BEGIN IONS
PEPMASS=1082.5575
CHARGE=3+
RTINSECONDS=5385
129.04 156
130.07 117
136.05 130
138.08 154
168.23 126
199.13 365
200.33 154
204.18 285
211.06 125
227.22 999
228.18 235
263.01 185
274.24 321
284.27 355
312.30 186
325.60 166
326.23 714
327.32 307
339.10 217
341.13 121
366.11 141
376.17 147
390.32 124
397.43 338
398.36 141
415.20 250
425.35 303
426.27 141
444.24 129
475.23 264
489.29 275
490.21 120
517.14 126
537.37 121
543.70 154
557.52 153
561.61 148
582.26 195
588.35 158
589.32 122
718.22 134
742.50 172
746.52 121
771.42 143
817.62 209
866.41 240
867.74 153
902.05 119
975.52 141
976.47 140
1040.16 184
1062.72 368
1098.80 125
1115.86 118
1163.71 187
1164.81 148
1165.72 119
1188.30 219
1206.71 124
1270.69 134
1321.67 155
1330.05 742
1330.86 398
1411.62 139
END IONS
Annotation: 129.04 y1-H2O, 136.05 immonium Y, 199.13 a2, 227.22 b2, 326.23 b3, 341.13 y3-NH3, 397.43 y4-H2O or a4, 415.20 y4, 425.35 b4, 588.35 b5, 817.62 y8, 975.52 y10, 1062.72 y11, 1188.30 y22++, 1330.05 y24++, 1411.62 y25++
Match: LLVVYPWTQRFFDSFGNLSSASAIMGNPK
Assignment confidence: 90%
Chemical formula: C151H225N37O41S
Monoisotopic mass: 3244.6379 Da
Error: +3.9 ppm
Matched intensity: 39%
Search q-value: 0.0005
Measured neutral mass: 3244.651 Da

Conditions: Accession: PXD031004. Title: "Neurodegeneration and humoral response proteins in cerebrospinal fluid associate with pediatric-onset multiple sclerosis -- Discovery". Sample species: Homo sapiens. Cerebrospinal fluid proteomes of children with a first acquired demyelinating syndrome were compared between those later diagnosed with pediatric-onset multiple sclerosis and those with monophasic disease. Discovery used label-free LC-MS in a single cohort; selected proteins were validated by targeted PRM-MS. Recorded for this sample: material: cerebrospinal fluid; time: first demyelinating attack. Protein cleavage by trypsin. The instrument in this experiment was Orbitrap Fusion. Fragment masses are of low resolution, good to about 0.5 m/z.